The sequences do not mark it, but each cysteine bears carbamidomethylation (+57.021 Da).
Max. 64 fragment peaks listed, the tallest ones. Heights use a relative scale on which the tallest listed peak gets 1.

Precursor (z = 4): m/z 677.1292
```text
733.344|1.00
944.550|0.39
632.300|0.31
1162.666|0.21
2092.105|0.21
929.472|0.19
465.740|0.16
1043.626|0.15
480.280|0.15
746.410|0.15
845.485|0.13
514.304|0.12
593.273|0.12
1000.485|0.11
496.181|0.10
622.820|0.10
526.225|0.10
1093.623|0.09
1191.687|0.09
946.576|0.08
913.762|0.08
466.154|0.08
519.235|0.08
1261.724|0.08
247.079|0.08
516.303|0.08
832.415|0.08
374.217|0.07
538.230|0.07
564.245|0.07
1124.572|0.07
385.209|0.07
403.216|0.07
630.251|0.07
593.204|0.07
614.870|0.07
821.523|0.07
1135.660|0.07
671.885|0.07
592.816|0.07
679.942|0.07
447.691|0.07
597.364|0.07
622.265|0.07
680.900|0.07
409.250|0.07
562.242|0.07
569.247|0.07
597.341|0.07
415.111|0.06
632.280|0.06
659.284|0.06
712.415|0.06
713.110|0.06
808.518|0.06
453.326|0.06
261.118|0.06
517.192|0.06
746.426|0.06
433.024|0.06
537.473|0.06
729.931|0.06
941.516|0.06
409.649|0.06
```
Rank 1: STLTLVPLLGVHEVVFAPVTEEQAR
Conf.: 90%
Molecular formula: C123H201N31O37 | Intensity explained: 31% | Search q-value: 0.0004 | From protein: Gastric inhibitory polypeptide receptor (GIPR, P48546) | Position in protein: 342-366 | Species: Homo sapiens | Precursor neutral mass: 2704.488 Da | Order not fixed by the main ion series: S1-T4, V6-P7, L8-E13, V14-A17, Q23-R25
Fragment matches:
* 374.217 = y3
* 632.300 = y5
* 733.344 = y6
* 832.415 = y7
* 929.472 = y8
* 403.216 = b4
* 516.303 = b5
* 712.415 = b7
* 680.900 = b13++
* 385.209 = b4-H2O
* 597.364 = b6-H2O
* 671.885 = b13-H2O++

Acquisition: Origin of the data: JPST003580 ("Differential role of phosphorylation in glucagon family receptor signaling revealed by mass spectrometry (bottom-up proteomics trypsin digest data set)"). The sample derives from Homo sapiens. Sample conditions: strain: FreeStyle 293-F; material: cells; treatment: vehicle (DMSO); time: 10 min. Proteins were proteolysed with trypsin.